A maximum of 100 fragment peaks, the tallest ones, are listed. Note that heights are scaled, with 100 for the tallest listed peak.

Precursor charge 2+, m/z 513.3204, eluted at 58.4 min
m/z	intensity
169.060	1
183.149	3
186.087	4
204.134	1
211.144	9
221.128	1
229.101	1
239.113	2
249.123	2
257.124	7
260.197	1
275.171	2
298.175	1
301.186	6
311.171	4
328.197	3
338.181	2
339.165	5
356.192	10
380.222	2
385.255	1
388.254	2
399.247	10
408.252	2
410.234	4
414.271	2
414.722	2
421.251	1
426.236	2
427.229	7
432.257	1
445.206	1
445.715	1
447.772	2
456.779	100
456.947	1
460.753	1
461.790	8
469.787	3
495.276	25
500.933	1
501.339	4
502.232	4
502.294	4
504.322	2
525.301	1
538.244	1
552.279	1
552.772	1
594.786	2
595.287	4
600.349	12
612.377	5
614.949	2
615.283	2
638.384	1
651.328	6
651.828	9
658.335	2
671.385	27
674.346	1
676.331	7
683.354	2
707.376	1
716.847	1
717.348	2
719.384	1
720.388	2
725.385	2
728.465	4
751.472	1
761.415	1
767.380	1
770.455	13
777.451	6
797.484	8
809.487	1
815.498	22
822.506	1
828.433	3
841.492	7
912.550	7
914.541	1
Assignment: IPSGAVILAGK
Certainty: almost certain, 99%
PTMs: none | Formula: C47H84N12O13 | Monoisotopic mass: 1024.6281 Da | Share of listed intensity explained: 43% | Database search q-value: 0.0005
What each peak is: a2+ 183.149; y2+ 204.134; b2+ 211.144; y3+ 275.171; b3+ 298.175; y4+ 388.254; y9-H2O++ 399.247; y9++ 408.252; b5+ 426.236; y10-H2O++ 447.772; y10++ 456.779; y5+ 501.339; b6+ 525.301; b7+ 638.384; y8+ 728.465; b8+ 751.472; y9-H2O+ 797.484; y9+ 815.498; b9+ 822.506; y10+ 912.550

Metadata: Recorded for this sample: organism: acid mine drainage microbial community; material: biofilm; time: time point 0; setting: laboratory bioreactor, 40 °C, aerobic. Proteins were subjected to digestion with trypsin. Spectra were recorded on LTQ Orbitrap Velos using CID fragmentation.